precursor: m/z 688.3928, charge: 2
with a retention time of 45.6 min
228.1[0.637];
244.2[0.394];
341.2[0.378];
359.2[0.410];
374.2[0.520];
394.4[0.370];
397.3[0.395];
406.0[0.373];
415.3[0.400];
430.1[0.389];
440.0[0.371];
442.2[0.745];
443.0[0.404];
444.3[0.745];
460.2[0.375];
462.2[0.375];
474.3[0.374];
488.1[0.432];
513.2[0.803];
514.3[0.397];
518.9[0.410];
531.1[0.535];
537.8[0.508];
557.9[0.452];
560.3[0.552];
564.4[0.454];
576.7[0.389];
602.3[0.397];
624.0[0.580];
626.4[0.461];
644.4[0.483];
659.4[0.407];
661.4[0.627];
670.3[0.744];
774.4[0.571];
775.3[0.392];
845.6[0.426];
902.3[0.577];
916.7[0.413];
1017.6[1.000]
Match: (carb)-TTLTAAITSVLNK
Confidence: fairly high, 90%
Runners-up: n/a
Mods: carbamylation on the N-terminus
Formula: C59H106N16O21
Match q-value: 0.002
Measured neutral mass: 1374.771 Da
Order taken from the database: T1-L3, S9-V10, L11-K13
Ion assignments: b(2)-H2O (228.1), b(3)-H2O (341.2), b(3) (359.2), y(3) (374.2), b(4)-H2O (442.2), b(4) (460.2), b(5)-H2O (513.2), b(5) (531.1), y(5) (560.3), b(6) (602.3), y(6) (661.4), y(7) (774.4), y(8) (845.6), y(9) (916.7), y(10) (1017.6)

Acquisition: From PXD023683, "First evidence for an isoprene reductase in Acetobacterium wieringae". The proteins were cleaved with trypsin. MS/MS on Orbitrap Fusion Lumos, fragmentation by HCD. Fragments were measured at unit resolution, so match them within 0.5 m/z.